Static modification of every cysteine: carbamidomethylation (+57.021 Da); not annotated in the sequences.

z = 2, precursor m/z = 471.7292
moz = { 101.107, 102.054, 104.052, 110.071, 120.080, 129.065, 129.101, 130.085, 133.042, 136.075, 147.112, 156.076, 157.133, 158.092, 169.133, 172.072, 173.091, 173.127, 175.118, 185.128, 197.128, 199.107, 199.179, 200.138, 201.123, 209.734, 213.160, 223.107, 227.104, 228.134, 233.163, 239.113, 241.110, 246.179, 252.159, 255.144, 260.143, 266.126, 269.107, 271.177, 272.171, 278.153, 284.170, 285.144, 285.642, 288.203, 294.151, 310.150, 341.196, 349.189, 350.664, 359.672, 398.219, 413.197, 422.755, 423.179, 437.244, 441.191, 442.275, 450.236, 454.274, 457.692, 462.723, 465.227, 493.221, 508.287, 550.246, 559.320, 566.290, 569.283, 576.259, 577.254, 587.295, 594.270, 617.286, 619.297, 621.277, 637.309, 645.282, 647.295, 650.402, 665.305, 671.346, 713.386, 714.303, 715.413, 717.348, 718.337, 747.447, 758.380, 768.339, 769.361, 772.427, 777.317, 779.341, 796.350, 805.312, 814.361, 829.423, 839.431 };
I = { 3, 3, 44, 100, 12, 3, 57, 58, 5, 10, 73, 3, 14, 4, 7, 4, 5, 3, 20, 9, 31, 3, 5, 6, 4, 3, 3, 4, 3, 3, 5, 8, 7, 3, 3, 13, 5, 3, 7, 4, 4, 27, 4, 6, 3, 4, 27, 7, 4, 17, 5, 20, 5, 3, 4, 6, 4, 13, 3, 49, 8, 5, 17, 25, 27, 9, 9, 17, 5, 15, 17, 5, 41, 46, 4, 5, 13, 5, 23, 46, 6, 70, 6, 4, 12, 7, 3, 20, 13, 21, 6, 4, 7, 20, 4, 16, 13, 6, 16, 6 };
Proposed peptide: (pyro)-QIMHTAMK (secure)
Modifications: cyclisation to pyroglutamate on the N-terminus
Molecular formula: C40H67N11O11S2
Precursor error: -2.6 ppm
Intensity explained: 66%
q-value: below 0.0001
Source protein: Glutamate dehydrogenase 2, mitochondrial (GLUD2, P49448)
Organism: Homo sapiens
Residues whose order the peaks leave open: Q1-I2
Fragment assignments: {"101.107": "imm K", "104.052": "imm M", "110.071": "imm H", "129.101": "y1-H2O", "130.085": "y1-NH3", "147.112": "y1", "173.091": "internal TA", "197.128": "a2", "239.113": "internal HT", "241.110": "internal MH-CO", "260.143": "y2-H2O", "269.107": "internal MH", "278.153": "y2", "285.144": "y5-H2O²⁺", "294.151": "y5²⁺", "310.150": "internal HTA", "349.189": "y3", "350.664": "y6-H2O²⁺", "359.672": "y6²⁺", "441.191": "internal MHTA", "450.236": "y4", "462.723": "p-H2O²⁺", "465.227": "a4", "493.221": "b4", "569.283": "y5-H2O", "576.259": "b5-H2O", "587.295": "y5", "594.270": "b5", "637.309": "a6", "647.295": "b6-H2O", "665.305": "b6", "718.337": "y6", "796.350": "b7"}

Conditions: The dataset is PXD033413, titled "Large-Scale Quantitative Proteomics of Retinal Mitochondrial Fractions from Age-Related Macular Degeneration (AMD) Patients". Organism of origin: Homo sapiens. Sample conditions: material: retinal pigment epithelium, organelle-enriched fraction; clinical group: no AMD (Minnesota Grading System stage 1). The proteins were cleaved with trypsin. Recorded on Orbitrap Fusion Lumos.